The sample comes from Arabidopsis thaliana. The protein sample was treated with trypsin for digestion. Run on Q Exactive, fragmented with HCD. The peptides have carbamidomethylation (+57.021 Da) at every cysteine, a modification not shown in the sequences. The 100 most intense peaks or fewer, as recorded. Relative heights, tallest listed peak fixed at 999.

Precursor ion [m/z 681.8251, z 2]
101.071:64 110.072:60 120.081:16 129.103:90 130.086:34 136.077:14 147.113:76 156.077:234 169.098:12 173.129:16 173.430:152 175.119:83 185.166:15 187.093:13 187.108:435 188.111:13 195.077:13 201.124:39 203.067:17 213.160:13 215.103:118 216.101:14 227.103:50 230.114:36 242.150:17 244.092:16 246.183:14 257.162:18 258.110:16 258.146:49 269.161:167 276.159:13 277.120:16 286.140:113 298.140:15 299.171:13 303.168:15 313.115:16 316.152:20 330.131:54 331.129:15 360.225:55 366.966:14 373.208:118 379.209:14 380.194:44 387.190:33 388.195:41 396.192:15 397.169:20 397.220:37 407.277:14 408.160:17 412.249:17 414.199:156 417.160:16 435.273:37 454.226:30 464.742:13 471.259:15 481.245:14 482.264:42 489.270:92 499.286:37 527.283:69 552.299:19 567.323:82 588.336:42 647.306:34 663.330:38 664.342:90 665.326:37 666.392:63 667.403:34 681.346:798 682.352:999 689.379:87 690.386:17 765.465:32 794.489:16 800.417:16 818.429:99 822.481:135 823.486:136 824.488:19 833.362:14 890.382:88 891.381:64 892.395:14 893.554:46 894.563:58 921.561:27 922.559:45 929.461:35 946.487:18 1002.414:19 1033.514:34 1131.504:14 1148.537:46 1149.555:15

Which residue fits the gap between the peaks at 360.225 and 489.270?
The step is 129.045; glutamate (E) has residue mass 129.043 and matches it.

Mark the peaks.
147.113 y1 +K
246.183 y2 +V
360.225 y3 +N
489.270 y4 +E
588.336 y5 +V
689.379 y6 +T
818.429 y7 +E
946.487 y8 +Q
1033.514 y9 +S
1148.537 y10 +D
215.103 b2 +DV
330.131 b3 +D
417.160 b4 +S
129.103 y1-H2O
130.086 y1-NH3
471.259 y4-H2O
800.417 y7-H2O
929.461 y8-NH3
464.742 y8-H2O++
1131.504 y10-NH3
187.108 a2
101.071 imm. Q
188.111 a2 isotope
690.386 y6 isotope

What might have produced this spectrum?
#1 DVDSQETVENVK 99%